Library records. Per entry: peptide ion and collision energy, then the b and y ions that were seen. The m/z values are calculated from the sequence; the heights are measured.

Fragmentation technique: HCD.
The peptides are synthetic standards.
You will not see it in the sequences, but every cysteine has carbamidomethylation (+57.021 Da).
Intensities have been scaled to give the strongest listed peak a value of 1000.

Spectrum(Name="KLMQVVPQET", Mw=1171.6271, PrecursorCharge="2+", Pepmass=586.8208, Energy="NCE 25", mass=[120.066, 249.108, 350.215, 373.227, 377.167, 398.741, 462.770, 474.219, 501.285, 527.292, 573.288, 600.354, 699.422, 796.475, 924.534, 1053.576], relInt=[70, 50, 20, 20, 20, 20, 30, 600, 30, 90, 80, 150, 1000, 30, 270, 80], ann=["y1", "y2", "b6 2+", "b3", "y3", "b7 2+", "b8 2+", "y4", "b4", "b9 2+", "y5", "b5", "b6", "b7", "b8", "b9"])

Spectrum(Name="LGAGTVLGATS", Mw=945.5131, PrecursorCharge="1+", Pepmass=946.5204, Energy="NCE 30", mass=[207.098, 242.150, 299.171, 400.219, 448.240, 499.287, 612.372, 669.393, 740.430, 841.478], relInt=[179, 205, 256, 308, 256, 1000, 308, 128, 179, 154], ann=["y2", "b3", "b4", "b5", "y5", "b6", "b7", "b8", "b9", "b10"])

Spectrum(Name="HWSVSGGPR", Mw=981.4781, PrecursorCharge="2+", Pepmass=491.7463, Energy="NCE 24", mass=[324.146, 423.217, 473.247, 572.315, 659.347, 845.426], relInt=[581, 32, 97, 97, 1000, 613], ann=["b2", "y8 2+", "y5", "y6", "y7", "y8"])